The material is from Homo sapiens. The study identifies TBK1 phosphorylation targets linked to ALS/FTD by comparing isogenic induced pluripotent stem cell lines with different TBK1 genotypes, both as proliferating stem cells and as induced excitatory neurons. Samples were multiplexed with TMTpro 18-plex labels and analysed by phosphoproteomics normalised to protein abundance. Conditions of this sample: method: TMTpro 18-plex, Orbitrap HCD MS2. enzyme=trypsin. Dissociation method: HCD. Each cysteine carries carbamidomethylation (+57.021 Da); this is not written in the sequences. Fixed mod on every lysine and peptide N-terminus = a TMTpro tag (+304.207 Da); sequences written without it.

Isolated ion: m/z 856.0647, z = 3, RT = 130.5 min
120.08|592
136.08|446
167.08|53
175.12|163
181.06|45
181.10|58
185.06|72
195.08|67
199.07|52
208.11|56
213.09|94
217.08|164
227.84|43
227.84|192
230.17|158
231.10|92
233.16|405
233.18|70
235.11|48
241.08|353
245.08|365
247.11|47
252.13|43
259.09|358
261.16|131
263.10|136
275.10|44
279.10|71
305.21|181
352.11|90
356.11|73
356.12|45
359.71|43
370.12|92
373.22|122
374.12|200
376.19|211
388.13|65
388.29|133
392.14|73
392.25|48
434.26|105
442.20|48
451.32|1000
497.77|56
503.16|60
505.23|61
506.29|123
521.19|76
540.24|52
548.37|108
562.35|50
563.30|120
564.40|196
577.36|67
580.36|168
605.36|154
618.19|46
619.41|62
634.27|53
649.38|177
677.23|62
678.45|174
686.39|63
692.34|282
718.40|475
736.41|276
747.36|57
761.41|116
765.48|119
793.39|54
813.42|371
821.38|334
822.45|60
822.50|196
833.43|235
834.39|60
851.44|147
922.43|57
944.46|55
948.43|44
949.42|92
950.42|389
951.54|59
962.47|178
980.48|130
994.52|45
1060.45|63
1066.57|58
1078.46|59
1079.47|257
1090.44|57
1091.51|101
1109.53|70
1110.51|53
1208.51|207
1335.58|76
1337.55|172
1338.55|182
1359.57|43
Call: EEEEEEEEYDEGSNLK
Match confidence: 99%
Modifications: only the fixed ones; Molecular formula: C95[13C]14H166N20[15N]4O46; Precursor error: -0.6 ppm; Intensity explained: 34%; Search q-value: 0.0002; Protein match: Malectin (MLEC, Q14165); Protein positions: 231-246; Observed mass: 2565.172 Da
Annotated peaks:
* 136.08 = imm(Y)
* 305.21 = tag ion
* 370.12 = internal EEE-H2O
* 388.13 = internal EEE
* 434.26 = b1
* 451.32 = y1
* 563.30 = b2
* 564.40 = y2
* 678.45 = y3
* 692.34 = b3
* 765.48 = y4
* 793.39 = a4
* 821.38 = b4
* 822.50 = y5
* 922.43 = a5
* 950.42 = b5
* 951.54 = y6
* 1066.57 = y7
* 1079.47 = b6
* 1208.51 = b7
* 1337.55 = b8
* 1338.55 = b8 isotope